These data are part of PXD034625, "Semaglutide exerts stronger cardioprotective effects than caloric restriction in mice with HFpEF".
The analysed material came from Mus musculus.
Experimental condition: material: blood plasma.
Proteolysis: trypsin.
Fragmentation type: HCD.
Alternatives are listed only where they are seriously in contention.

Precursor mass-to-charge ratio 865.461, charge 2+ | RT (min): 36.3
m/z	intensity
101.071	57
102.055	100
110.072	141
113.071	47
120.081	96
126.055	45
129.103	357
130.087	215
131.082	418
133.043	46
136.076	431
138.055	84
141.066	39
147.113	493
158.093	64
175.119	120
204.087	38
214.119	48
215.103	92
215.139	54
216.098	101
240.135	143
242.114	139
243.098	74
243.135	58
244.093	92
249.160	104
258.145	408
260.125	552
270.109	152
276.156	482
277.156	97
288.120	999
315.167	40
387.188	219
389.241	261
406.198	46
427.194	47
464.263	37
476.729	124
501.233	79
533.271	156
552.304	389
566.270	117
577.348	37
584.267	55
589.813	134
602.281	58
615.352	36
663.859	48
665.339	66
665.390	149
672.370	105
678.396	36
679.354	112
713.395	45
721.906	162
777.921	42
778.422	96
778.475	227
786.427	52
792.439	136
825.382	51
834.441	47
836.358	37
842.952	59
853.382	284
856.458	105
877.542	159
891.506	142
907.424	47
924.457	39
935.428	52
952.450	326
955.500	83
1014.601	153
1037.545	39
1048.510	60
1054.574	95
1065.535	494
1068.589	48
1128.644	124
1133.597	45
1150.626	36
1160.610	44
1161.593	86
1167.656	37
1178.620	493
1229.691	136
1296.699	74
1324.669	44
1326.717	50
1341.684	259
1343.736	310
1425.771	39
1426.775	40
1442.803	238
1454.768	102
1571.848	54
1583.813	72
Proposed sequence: [+57.0215]-TEVNTNHVLIYIEK (low, 40%) or TE[+57.0215]VNTNHVLIYIEK (very low, 10%) or something unlisted (low, 50%)
Precursor neutral mass: 1728.907 Da
Interpreted peaks for the leading candidate: 147.113 [y1 +K] | 276.156 [y2 +E] | 389.241 [y3 +I] | 552.304 [y4 +Y] | 665.390 [y5 +I] | 778.475 [y6 +L] | 877.542 [y7 +V] | 1014.601 [y8 +H] | 1128.644 [y9 +N] | 1229.691 [y10 +T] | 615.352 [y10 2+] | 1343.736 [y11 +N] | 672.370 [y11 2+] | 1442.803 [y12 +V] | 721.906 [y12 2+] | 1571.848 [y13 +E] | 786.427 [y13 2+] | 288.120 [b2 +[+57.0215]-TE] | 387.188 [b3 +V] | 501.233 [b4 +N] | 602.281 [b5 +T] | 853.382 [b7 +NH] | 427.194 [b7 2+] | 952.450 [b8 +V] | 476.729 [b8 2+] | 1065.535 [b9 +L] | 533.271 [b9 2+] | 1178.620 [b10 +I] | 589.813 [b10 2+] | 1341.684 [b11 +Y] | 1454.768 [b12 +I] | 1583.813 [b13 +E] | 129.103 [y1-H2O] | 130.087 [y1-NH3] | 258.145 [y2-H2O] | 1326.717 [y11-NH3] | 663.859 [y11-NH3 2+] | 1425.771 [y12-NH3] | 713.395 [y12-NH3 2+] | 777.921 [y13-NH3 2+] | 270.109 [b2-H2O] | 584.267 [b5-H2O] | 836.358 [b7-NH3] | 935.428 [b8-NH3] | 1048.510 [b9-NH3] | 1160.610 [b10-H2O] | 1161.593 [b10-NH3] | 1324.669 [b11-NH3] | 131.082 [a1] | 260.125 [a2] | 825.382 [a7] | 924.457 [a8] | 1037.545 [a9] | 1150.626 [a10] | 1426.775 [a12] | 856.458 [precursor-H2O 2+] | 214.119 [int(VN)] | 215.139 [int(IE-CO)] | 216.098 [int(NT)] | 243.135 [int(IE)] | 249.160 [int(IY-CO)] | 277.156 [int(IY)] | 315.167 [int(VNT)] | 406.198 [int(YIE)] | 464.263 [int(NHVL)] | 102.055 [imm E] | 110.072 [imm H] | 136.076 [imm Y]